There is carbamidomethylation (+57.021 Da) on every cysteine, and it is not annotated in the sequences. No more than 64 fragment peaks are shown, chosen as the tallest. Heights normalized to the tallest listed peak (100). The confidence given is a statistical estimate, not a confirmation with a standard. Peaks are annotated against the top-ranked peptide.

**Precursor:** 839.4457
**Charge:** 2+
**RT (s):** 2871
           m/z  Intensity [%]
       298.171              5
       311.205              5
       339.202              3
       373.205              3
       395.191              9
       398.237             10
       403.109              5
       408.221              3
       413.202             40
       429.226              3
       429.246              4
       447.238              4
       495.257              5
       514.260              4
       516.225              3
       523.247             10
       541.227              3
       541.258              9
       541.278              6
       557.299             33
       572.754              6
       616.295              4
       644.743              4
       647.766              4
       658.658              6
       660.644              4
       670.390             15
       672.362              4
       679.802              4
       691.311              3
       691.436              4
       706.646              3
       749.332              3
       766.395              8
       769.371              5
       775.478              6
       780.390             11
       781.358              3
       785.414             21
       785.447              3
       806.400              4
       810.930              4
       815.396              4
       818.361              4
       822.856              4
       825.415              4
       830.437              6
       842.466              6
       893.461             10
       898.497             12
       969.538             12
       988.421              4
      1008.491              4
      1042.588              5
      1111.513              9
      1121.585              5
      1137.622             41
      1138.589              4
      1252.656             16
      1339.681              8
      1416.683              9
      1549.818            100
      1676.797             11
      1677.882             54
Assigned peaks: 1549.818 (y15), 1677.882 (p), 1137.622 (y11), 413.202 (internal PLSD), 557.299 (y5), 785.414 (y7), 1252.656 (y12), 670.390 (y6), 898.497 (y8), 969.538 (y9), 780.390 (b9), 523.247 (b6-H2O), 893.461 (b10), 541.258 (b6), 1339.681 (y13), 766.395 (y15-H2O^2), 830.437 (p-H2O^2), 311.205 (a4), 1121.585 (b12), 1008.491 (b11), 810.930 (y16^2), 408.221 (b5-H2O), 339.202 (b4)
Match: GAPLSDPAALDLPGLDR (confidence 0.99)
Mods: none
Elemental formula: C73H120N20O25
Matched intensity: 69%
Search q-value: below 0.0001
Source protein: 2-polyprenylphenol 6-hydroxylase accessory protein UbiB (ubiB, A0A0H3CCL8)
Peptide ends: one end was not made by the enzyme
Order not shown by the fragments: P3-L4, P7-A8, P13-R17

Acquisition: Sample origin: Caulobacter vibrioides NA1000. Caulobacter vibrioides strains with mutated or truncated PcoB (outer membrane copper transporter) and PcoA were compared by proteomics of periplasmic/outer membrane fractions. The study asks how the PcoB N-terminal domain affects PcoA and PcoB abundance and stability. Sample conditions: strain: NA1000; medium: PYE. The protein sample was treated with trypsin for digestion. Spectra were acquired on timsTOF Pro.